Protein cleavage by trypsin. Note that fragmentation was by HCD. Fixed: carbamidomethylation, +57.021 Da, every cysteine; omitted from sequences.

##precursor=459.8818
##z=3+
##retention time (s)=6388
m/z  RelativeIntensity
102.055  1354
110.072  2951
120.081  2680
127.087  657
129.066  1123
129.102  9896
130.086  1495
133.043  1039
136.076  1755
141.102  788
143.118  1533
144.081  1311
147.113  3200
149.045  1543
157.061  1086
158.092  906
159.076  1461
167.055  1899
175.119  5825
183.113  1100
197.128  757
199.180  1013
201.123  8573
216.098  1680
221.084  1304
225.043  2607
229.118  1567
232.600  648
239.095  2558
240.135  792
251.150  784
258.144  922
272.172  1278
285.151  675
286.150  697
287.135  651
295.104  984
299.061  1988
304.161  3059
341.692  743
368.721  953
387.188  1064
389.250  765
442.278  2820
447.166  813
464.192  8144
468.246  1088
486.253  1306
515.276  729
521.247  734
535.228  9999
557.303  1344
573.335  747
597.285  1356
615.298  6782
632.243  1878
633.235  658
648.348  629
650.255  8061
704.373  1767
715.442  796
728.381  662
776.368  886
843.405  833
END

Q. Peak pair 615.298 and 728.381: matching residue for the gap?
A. Subtraction gives 113.083, which matches the residue mass of leucine or isoleucine (L/I) (113.084).

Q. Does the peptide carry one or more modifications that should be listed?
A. No modification to report.

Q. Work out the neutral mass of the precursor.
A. 1376.624 Da, found by subtracting 1.00728 from the m/z and multiplying the difference by 3.

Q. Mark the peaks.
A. 102.06 [imm(E)], 133.04 [imm(C(cam))], 158.09 [y1-NH3], 175.12 [y1], 201.12 [a2], 229.12 [b2], 232.60 [y3++], 240.14 [int. KE-H2O], 258.14 [int. KE], 286.15 [y2-H2O], 287.14 [y2-NH3], 304.16 [y2], 387.19 [int. KEE], 447.17 [y3-NH3], 464.19 [y3], 468.25 [b4-H2O], 486.25 [b4], 535.23 [y4], 597.29 [b5-H2O], 615.30 [b5], 632.24 [y5-H2O], 650.26 [y5], 728.38 [b6], 843.41 [b7]

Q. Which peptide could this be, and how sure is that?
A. DLKEELDACER, 99%

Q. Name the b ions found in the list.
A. b2, b4, b5, b6 and b7.

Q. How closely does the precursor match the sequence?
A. We calculate m/z 459.8820, so the error is -0.5 ppm.